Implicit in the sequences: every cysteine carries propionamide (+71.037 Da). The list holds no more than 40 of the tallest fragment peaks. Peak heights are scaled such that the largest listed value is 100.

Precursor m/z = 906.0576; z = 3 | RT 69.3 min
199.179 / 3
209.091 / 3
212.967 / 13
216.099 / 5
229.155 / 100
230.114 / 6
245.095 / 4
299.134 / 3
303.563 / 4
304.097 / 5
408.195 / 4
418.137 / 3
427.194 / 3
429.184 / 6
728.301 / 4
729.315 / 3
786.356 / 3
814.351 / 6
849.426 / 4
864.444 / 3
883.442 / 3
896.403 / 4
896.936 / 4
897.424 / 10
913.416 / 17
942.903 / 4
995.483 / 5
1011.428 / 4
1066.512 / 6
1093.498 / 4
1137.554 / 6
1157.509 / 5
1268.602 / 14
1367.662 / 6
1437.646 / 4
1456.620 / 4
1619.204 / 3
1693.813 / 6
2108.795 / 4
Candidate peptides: {"M[Oxidation]SQSLNHVPM[Oxidation]PSDWNQWNCEPL": "90%"}
Elemental formula: C116H170N32O38S3
Calculated mass: 2715.1516 Da
Precursor error: -0.2 ppm
From protein: Glycine N-acyltransferase (GLYAT, Q2KIR7)
Species: Bos taurus
Residues the ladder does not order: M1-H7, P9-M10, P11-D13, W14-Q16, W17-E20, P21-L22
Annotated peaks: 229.155: y2+, 913.416: b8+, 814.351: b7+, 1157.509: b10+, 216.099: internal SQ, 304.097: internal CE, 245.095: internal PM[Oxidation], 942.903: b16++, 849.426: b8-CH4SO+, 1011.428: y16-H2O++, 728.301: internal PSDWNQ, 1456.620: b13+, 786.356: a7+, 418.137: internal NCE, 299.134: b3-CH4SO+

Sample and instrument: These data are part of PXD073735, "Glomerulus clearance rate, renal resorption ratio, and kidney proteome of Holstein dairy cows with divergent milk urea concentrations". The sample was taken from Bos taurus. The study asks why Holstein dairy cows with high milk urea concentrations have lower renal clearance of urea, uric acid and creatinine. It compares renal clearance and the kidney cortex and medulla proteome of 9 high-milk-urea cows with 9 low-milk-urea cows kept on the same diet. Sample details: strain: German Holstein; material: kidney cortex and medulla; medium: total mixed ration, 15% crude protein. Proteins were proteolysed with trypsin. What were the spectra measured on? Q Exactive HF.